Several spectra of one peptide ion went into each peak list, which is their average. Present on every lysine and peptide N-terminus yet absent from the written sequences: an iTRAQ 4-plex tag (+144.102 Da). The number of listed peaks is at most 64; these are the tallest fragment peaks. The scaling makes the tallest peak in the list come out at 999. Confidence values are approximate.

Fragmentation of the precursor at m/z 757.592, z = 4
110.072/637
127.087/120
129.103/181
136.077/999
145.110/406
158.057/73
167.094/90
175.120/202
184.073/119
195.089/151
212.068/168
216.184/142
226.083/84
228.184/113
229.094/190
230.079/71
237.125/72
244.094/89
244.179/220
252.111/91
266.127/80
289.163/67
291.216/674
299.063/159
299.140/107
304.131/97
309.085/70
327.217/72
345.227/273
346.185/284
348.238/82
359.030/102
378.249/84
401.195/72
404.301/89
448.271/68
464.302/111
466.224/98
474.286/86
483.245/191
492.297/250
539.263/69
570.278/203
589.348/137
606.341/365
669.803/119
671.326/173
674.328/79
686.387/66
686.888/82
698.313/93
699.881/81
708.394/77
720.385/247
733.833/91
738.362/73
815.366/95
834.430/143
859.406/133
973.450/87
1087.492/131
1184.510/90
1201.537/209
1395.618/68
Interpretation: VTFNNNNEGTYYAGHNNNTSTSHGNR
ID confidence: high
Not ruled out: none in contention
Mods: only the fixed ones | Formula: C122[13C]3H183N42[15N]O46 | Calculated mass: 3026.3373 Da | Order taken from the database: N7-Y11, T19-S20
Peaks accounted for:
m/z 136.077: imm. Y
m/z 110.072: imm. H
m/z 145.110: intact tag
m/z 606.341: b4+
m/z 346.185: y3+
m/z 345.227: b2+
m/z 492.297: b3+
m/z 720.385: b5+
m/z 244.179: b1+
m/z 1201.537: y11+
m/z 570.278: y5+
m/z 175.120: y1+
m/z 483.245: y4+
m/z 229.094: int(NN)
m/z 671.326: y6+
m/z 195.089: int(GH)
m/z 834.430: b6+
m/z 216.184: a1+
m/z 859.406: y8+
m/z 1087.492: y10+
m/z 669.803: y12++
m/z 464.302: a3+
m/z 466.224: y4-NH3+
m/z 815.366: y15++
m/z 698.313: y13++
m/z 252.111: int(HN)
m/z 733.833: y14++
m/z 1184.510: y11-NH3+
m/z 167.094: int(GH-CO)
m/z 244.094: int(NE)
m/z 973.450: y9+
m/z 474.286: b3-H2O+
m/z 226.083: int(NE-H2O)
m/z 266.127: int(AGH)
m/z 327.217: b2-H2O+
m/z 1395.618: y13+
m/z 289.163: y2+

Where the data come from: The sample was obtained from Plasmodium falciparum. Ion dissociation was performed by HCD.